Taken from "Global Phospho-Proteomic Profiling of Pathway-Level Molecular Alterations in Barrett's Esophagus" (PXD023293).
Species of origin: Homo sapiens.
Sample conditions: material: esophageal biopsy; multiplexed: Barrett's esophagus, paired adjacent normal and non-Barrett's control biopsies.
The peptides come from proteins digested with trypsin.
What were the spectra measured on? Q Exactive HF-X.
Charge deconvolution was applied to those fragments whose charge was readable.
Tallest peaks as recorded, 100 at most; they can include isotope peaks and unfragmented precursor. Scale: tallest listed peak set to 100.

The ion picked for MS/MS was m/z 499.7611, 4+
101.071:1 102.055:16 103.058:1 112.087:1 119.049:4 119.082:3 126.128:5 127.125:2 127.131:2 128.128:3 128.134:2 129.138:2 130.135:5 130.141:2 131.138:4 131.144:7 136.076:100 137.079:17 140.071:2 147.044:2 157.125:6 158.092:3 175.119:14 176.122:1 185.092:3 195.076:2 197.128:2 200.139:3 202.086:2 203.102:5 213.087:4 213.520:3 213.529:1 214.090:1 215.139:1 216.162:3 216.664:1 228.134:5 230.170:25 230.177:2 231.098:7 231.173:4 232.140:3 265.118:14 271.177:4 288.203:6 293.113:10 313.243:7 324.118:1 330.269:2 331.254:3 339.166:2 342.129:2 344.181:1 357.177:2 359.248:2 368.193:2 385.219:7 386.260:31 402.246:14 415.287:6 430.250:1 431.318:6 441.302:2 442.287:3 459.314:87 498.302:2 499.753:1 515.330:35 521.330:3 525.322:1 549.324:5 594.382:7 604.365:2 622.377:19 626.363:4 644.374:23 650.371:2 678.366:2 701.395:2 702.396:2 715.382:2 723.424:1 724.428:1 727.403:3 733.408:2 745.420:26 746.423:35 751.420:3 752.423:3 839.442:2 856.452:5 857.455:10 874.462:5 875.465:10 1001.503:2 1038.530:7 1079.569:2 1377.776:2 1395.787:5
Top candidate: [TMT6plex]-AEVDAAMAARPHSIDGR, weak
Observed mass: 1995.015 Da
Explained peaks:
ion	m/z
y1	175.119
y2	232.140
y10	1079.569
b2	430.250
b5	715.382
y1-NH3	158.092
Imm-E	102.055
Imm-R-NH3	112.087
tag ion	230.170
reporter	126.128
reporter	127.125
reporter	127.131
reporter	128.128
reporter	128.134
reporter	129.138
reporter	130.135
reporter	130.141
reporter	131.138
reporter	131.144
Imm-E isotope	103.058
y1 isotope	176.122
tag ion isotope	231.173